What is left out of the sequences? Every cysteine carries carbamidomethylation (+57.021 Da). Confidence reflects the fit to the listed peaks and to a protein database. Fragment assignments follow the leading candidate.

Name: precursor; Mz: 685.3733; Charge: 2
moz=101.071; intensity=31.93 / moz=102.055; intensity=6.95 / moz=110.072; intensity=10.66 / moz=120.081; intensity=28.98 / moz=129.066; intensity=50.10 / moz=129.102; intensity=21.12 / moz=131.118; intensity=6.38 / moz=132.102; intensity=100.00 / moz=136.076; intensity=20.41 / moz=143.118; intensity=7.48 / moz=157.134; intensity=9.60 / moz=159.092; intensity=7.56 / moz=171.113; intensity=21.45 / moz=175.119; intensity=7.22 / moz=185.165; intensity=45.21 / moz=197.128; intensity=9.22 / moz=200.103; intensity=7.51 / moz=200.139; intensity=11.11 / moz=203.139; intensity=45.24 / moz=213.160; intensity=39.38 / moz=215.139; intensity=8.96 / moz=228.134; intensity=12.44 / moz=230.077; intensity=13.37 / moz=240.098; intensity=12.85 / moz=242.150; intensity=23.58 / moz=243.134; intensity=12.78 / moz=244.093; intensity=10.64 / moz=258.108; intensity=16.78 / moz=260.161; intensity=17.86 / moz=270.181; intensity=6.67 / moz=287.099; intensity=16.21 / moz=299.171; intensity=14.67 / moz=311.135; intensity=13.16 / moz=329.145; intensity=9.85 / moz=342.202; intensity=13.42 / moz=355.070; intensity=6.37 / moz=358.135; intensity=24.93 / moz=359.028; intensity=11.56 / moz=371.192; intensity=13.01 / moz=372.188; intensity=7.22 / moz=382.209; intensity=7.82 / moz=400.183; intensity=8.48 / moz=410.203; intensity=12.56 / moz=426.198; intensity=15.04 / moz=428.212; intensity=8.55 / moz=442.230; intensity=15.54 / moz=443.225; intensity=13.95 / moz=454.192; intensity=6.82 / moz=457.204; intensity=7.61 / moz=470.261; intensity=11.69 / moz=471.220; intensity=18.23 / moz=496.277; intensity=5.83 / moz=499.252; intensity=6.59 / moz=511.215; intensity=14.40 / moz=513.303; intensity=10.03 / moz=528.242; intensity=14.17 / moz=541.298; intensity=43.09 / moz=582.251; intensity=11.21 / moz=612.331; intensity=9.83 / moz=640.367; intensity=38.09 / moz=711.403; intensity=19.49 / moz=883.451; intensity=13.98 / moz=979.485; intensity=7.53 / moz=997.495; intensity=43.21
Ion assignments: 101.071 (imm(Q)); 132.102 (y1); 203.139 (y2); 228.134 (VAG internal); 242.150 (y3-18); 244.093 (AGD internal); 260.161 (y3); 287.099 (GDN internal); 299.171 (QAV internal); 342.202 (b3); 358.135 (AGDN internal); 400.183 (GDNI internal); 428.212 (LDQA internal); 470.261 (b4); 513.303 (a5); 541.298 (b5); 640.367 (b6); 711.403 (b7); 883.451 (b9); 979.485 (b10-18); 997.495 (b10)
Top candidate: LLDQAVAGDNIGAL
Probability: 0.99
Bonds covered: 10 of 13 | Order taken from the database: L1-D3, G8-D9

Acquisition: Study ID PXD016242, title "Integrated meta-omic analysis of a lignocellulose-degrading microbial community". Recorded for this sample: organism: SEM1b microbial consortium (Ruminiclostridium thermocellum, Coprothermobacter proteolyticus, Methanothermobacter thermautotrophicus and others); material: cells from culture; medium: spruce cellulose medium; time: 38 h. Enzymatic digestion was performed using trypsin. Spectra from Q Exactive, fragmentation method HCD.